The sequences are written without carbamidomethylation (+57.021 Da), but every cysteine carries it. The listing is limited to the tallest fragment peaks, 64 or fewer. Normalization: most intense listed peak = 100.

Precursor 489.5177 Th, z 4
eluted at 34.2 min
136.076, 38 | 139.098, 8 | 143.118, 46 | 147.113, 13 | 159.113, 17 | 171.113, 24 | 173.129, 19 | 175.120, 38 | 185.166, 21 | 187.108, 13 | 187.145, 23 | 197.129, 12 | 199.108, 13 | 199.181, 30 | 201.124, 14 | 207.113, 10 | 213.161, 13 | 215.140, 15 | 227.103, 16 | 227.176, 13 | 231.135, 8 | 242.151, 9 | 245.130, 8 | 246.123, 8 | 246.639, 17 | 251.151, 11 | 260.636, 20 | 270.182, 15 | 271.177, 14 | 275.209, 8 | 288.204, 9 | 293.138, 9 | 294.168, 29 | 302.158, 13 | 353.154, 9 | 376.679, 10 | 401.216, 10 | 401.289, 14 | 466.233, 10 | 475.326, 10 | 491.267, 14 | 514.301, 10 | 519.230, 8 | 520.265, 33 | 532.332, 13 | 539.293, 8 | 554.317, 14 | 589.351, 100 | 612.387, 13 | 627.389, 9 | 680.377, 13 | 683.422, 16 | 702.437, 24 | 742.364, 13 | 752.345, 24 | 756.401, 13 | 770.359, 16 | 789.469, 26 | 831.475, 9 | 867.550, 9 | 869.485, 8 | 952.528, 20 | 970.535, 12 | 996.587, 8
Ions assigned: y1 = 147.113; y2 = 275.209; y4 = 475.326; y4(3+) = 159.113; y5 = 612.387; y6 = 683.422; y8 = 867.550; y9 = 996.587; b2 = 201.124; y10-17(2+) = 554.317; a2 = 173.129
Top hit: ISVDSSELQEALAHSLKK [highly likely, 90%]
Elemental formula: C84H143N23O30; Calculated mass: 1954.0371 Da; Matched intensity: 13%; From protein: Kininogen 1 (KNG1, H0VM59); Species: Cavia porcellus; Residues whose order the peaks leave open: I1-S2, V3-Q9, A11-L12, S15-L16

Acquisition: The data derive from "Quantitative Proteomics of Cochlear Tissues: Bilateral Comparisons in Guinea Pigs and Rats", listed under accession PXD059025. Species in the dataset: Rattus norvegicus and Cavia porcellus. Digestion protease: trypsin. Note that the data were acquired on Q Exactive with HCD fragmentation.